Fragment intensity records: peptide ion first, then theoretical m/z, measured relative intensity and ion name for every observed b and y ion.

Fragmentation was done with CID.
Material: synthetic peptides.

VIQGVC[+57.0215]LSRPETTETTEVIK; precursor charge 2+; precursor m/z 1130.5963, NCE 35
(1013.556, 100) b9
(1247.637, 39) y11
(1570.789, 38) b14
(1239.651, 35) b11
(1901.927, 27) b17
(1021.541, 22) y9
(785.898, 21) b14(2+)
(836.422, 20) b15(2+)
(690.403, 19) y6
(951.467, 18) b17(2+)
(1024.520, 17) y18(2+)
(920.494, 15) y8
(1340.699, 15) b12
(1441.747, 13) b13
(497.308, 12) b5
(770.423, 12) b7
(1671.837, 12) b15
(886.946, 10) b16(2+)
(960.491, 10) y17(2+)
(1057.544, 10) b19(2+)
(1490.770, 10) y13
(1603.854, 10) y14
(802.430, 9) y14(2+)
(1001.002, 9) b18(2+)
(721.377, 8) b13(2+)
(931.980, 8) y16(2+)
(1763.884, 8) y15
(1772.885, 8) b16
(819.446, 7) y7
(857.455, 7) b8
(359.265, 6) y3
(589.356, 6) y5
(1081.062, 6) y19(2+)
(398.240, 5) b4
(488.308, 5) y4
(1919.974, 5) y17
(657.339, 4) b6
(745.888, 4) y13(2+)
(882.446, 4) y15(2+)
(1110.609, 4) b10
(1403.738, 4) y12
(620.329, 2) b11(2+)
(670.853, 2) b12(2+)
(702.372, 2) y12(2+)
(1150.584, 2) y10
(624.322, 1) y11(2+)

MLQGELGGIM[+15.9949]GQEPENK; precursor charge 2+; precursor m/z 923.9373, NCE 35
(1175.536, 100) y11
(487.251, 97) y4
(1360.624, 86) b13
(801.374, 69) y7
(948.409, 57) y8
(1118.515, 41) y10
(1288.620, 38) y12
(899.466, 28) b9
(1231.581, 27) b12
(1474.684, 25) y14
(616.294, 24) y5
(1046.501, 24) b10
(672.339, 20) b6
(786.381, 14) b8
(729.360, 12) b7
(1061.493, 12) y9
(559.254, 9) b5
(1586.719, 8) b15
(373.190, 6) b3
(1700.762, 6) b16
(644.814, 5) y12(2+)
(858.417, 5) y16(2+)
(1417.663, 5) y13
(559.761, 4) y10(2+)
(744.352, 4) y6
(1103.522, 4) b11
(1457.676, 4) b14
(261.156, 3) y2
(737.846, 3) y14(2+)
(390.198, 2) y3
(430.212, 2) b4
(531.250, 2) y9(2+)
(1602.743, 1) y15

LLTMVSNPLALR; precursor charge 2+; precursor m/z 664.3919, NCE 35
(770.452, 100) y7
(869.520, 45) y8
(551.308, 43) y10(2+)
(569.377, 41) y5
(683.420, 31) y6
(1101.609, 30) y10
(558.332, 21) b5
(1000.561, 18) y9
(607.850, 12) y11(2+)
(645.364, 11) b6
(328.223, 10) b3
(359.240, 10) y3
(759.407, 7) b7
(288.203, 6) y2
(227.175, 5) b2
(459.264, 5) b4
(969.544, 5) b9
(1040.581, 4) b10
(1153.665, 3) b11
(435.264, 2) y8(2+)
(472.324, 2) y4
(500.784, 2) y9(2+)

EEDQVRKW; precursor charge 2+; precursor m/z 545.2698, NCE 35
(443.225, 100) b7(2+)
(416.227, 87) y6(2+)
(358.714, 62) y5(2+)
(480.749, 53) y7(2+)
(885.442, 53) b7
(489.293, 45) y3
(716.420, 41) y5
(831.447, 32) y6
(205.097, 31) y1
(588.362, 31) y4
(757.348, 17) b6
(333.192, 14) y2
(374.119, 7) b3
(259.092, 5) b2
(502.178, 5) b4
(379.177, 4) b6(2+)
(601.246, 4) b5
(960.490, 2) y7

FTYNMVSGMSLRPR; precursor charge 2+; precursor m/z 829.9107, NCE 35
(903.483, 100) y8
(1387.650, 86) b12
(705.853, 81) y12(2+)
(756.339, 78) b6
(816.451, 53) y7
(1002.551, 53) y9
(272.172, 50) y2
(843.371, 50) b7
(657.270, 44) b5
(567.300, 31) y10(2+)
(624.321, 31) y11(2+)
(628.389, 31) y5
(1231.549, 31) b11
(742.855, 28) b13(2+)
(526.230, 22) b4
(759.429, 19) y6
(1133.592, 19) y10
(408.729, 17) y7(2+)
(694.328, 17) b12(2+)
(1484.703, 17) b13
(501.779, 14) y9(2+)
(541.357, 14) y4
(1247.635, 14) y11
(428.273, 11) y3
(452.245, 11) y8(2+)
(1410.698, 8) y12
(249.123, 6) b2
(412.187, 6) b3
(900.392, 6) b8
(1031.432, 6) b9
(1118.464, 6) b10

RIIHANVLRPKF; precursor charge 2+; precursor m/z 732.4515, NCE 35
(649.912, 100) b11(2+)
(537.338, 22) b9(2+)
(591.373, 20) b5
(585.865, 9) b10(2+)
(705.415, 8) b6
(660.419, 5) y5
(654.401, 4) y11(2+)
(917.568, 4) b8
(944.568, 4) y8
(383.277, 3) b3
(391.234, 3) y3
(402.746, 3) b7(2+)
(459.288, 3) b8(2+)
(520.335, 3) b4
(547.335, 3) y4
(1073.669, 3) b9
(1081.626, 3) y9
(1194.711, 3) y10
(472.787, 2) y8(2+)
(541.317, 2) y9(2+)
(873.531, 2) y7
(1307.795, 2) y11
(380.247, 1) y6(2+)
(437.269, 1) y7(2+)
(804.484, 1) b7

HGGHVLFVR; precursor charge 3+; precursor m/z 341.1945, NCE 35
(421.256, 100) y3
(389.168, 93) b4
(534.340, 73) y4
(244.622, 49) b5(2+)
(301.164, 30) b6(2+)
(488.236, 26) b5
(195.088, 19) b2
(442.759, 15) y8(2+)
(274.187, 11) y2
(317.208, 11) y5(2+)
(374.698, 9) b7(2+)
(175.119, 7) y1
(267.674, 7) y4(2+)
(633.408, 7) y5
(252.109, 3) b3
(385.737, 3) y6(2+)
(424.232, 3) b8(2+)
(414.248, 2) y7(2+)
(601.320, 2) b6
(211.132, 1) y3(2+)

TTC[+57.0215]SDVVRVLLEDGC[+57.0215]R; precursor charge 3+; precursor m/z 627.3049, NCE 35
(839.406, 100) y14(2+)
(749.325, 24) y6
(759.391, 23) y13(2+)
(566.295, 18) b10(2+)
(608.827, 15) y10(2+)
(636.241, 15) y5
(509.753, 12) b9(2+)
(392.171, 9) y3
(507.198, 9) y4
(744.872, 9) b13(2+)
(715.875, 7) y12(2+)
(559.293, 6) y9(2+)
(658.361, 6) y11(2+)
(687.358, 6) b12(2+)
(460.219, 5) b8(2+)
(203.103, 4) b2
(565.192, 4) b5
(1018.499, 3) b9
(1131.583, 3) b10
(375.166, 2) y6(2+)
(664.261, 2) b6
(763.329, 2) b7
(773.383, 2) b14(2+)
(853.398, 2) b15(2+)
(862.409, 2) y7
(363.133, 1) b3
(889.930, 1) y15(2+)
(919.430, 1) b8

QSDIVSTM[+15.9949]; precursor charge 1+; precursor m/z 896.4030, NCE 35
(543.277, 100) b5
(453.201, 46) y4
(731.357, 39) b7
(354.133, 36) y3
(630.309, 23) b6
(444.209, 20) b4
(566.285, 11) y5
(331.125, 9) b3
(267.101, 6) y2
(681.312, 6) y6
(768.344, 1) y7